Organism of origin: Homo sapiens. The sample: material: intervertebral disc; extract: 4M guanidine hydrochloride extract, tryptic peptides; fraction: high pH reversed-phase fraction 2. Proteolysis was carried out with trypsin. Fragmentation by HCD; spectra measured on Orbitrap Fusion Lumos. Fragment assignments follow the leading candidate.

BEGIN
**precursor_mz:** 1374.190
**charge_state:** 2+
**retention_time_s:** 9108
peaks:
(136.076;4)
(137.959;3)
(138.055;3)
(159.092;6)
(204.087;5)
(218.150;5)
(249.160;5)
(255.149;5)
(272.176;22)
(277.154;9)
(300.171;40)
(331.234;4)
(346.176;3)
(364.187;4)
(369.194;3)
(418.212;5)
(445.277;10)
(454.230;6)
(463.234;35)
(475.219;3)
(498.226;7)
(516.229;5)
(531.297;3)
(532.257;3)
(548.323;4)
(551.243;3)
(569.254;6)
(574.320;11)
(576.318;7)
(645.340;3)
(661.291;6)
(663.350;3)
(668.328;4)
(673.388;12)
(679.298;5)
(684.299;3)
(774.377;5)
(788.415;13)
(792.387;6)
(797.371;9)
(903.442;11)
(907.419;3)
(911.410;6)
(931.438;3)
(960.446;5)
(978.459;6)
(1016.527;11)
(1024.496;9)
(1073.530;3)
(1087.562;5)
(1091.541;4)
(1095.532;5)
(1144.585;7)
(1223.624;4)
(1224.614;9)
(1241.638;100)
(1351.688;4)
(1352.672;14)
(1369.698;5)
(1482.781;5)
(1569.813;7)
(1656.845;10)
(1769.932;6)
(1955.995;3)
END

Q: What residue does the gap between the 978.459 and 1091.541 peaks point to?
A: Difference 113.082, in line with leucine or isoleucine (L/I) (residue mass 113.084).

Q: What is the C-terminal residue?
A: Lysine (K).

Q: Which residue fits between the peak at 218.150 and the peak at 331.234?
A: The gap is 113.084, which matches leucine or isoleucine (L/I), residue mass 113.084.

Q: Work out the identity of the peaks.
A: y2 +AK = 218.15, y3 +L = 331.23, y4 +N = 445.28, y5 +E = 574.32, y6 +V = 673.39, y7 +D = 788.42, y8 +D = 903.44, y9 +L = 1016.53, y10 +A = 1087.56, y11 +G = 1144.59, y12 +P = 1241.64, y13 +Q = 1369.70, y14 +L = 1482.78, y15 +S = 1569.81, y16 +S = 1656.85, y17 +L = 1769.93, y19 +N(deam)A = 1956.00, y23^2 = 1224.61, b2 +WL = 300.17, b3 +Y = 463.23, b4 +L = 576.32, b5 +S = 663.35, b6 +E = 792.39, b7 +N(deam) = 907.42, b8 +A = 978.46, b9 +L = 1091.54, y12-18 = 1223.62, y13-18 = 1351.69, y13-17 = 1352.67, b5-18 = 645.34, b6-18 = 774.38, b8-18 = 960.45, b9-18 = 1073.53, a2 = 272.18, a4 = 548.32, internal LY-28 = 249.16, internal LY = 277.15, internal YLS-18 = 346.18, internal YLS = 364.19, internal PGALD = 454.23, internal PGALDD = 569.25, imm. Y = 136.08, imm. W = 159.09

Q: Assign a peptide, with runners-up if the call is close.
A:
#1 WLYLSEN(deam)ALSSLQPGALDDVENLAK, confident, 99%